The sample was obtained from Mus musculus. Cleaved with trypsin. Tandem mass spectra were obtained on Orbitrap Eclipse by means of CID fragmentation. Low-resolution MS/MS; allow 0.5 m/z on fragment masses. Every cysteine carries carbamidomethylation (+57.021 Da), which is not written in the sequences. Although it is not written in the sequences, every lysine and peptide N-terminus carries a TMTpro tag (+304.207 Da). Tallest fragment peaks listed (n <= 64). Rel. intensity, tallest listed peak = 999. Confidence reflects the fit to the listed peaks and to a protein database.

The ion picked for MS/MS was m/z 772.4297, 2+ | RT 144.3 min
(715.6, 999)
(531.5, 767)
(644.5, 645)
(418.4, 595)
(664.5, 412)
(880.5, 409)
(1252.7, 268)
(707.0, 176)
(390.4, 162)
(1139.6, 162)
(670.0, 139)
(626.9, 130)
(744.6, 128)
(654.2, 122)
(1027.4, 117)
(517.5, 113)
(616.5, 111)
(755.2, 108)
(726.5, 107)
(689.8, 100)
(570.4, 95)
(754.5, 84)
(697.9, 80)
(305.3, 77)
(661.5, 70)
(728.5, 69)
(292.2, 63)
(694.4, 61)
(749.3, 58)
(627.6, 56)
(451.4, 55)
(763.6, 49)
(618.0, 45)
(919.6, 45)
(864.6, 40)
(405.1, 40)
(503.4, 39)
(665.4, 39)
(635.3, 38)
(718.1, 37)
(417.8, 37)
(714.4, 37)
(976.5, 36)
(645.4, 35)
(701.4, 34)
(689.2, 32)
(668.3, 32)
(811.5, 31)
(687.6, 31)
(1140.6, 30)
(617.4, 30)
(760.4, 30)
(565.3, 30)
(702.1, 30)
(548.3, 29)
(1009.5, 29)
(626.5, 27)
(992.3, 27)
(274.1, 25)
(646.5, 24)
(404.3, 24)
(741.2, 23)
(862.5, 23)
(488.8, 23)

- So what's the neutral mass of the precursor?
  M = (m/z − 1.00728) × 2 = 1542.845 Da.

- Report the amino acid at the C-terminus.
  The residue is leucine or isoleucine (L/I).

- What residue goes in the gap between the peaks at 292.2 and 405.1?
  The gap equals 112.9 and corresponds to leucine or isoleucine (L/I), which has a residue mass of 113.1.

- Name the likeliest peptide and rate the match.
  VIFPGTGYLCL - 99%

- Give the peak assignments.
  - 274.1: y2-H2O
- 292.2: y2
- 404.3: b1
- 405.1: y3
- 517.5: b2
- 664.5: b3
- 665.4: b3 13C
- 726.5: y6
- 763.6: p-H2O²⁺
- 862.5: y8-H2O
- 880.5: y8
- 919.6: b6
- 976.5: b7
- 1009.5: y9-H2O
- 1027.4: y9
- 1139.6: b8
- 1252.7: b9

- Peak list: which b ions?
  b1, b2, b3, b6, b7, b8 and b9.

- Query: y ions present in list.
  y2, y3, y6, y8 and y9.

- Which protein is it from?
  Fatty acid synthase (Fasn, P19096), residues 884 to 894.